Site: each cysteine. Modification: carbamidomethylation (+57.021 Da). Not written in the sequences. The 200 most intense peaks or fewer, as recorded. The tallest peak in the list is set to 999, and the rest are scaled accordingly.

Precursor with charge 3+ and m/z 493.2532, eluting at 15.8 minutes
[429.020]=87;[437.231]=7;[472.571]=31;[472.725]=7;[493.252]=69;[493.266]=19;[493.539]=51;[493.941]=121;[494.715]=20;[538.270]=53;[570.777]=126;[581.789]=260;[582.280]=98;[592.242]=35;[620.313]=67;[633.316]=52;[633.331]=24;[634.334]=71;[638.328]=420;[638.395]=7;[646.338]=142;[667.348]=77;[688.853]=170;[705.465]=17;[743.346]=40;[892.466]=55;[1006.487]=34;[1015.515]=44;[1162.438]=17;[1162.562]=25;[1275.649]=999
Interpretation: TTMHVEVRWYR
Conf.: 80%
Runners-up: none
Precursor neutral mass: 1476.738 Da
Peak assignments: 1275.649: y9+, 638.328: y9++, 688.853: y10++, 570.777: b9++, 493.252: precursor+++

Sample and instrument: Peptides were produced with trypsin as the protease. Data were collected on Q Exactive.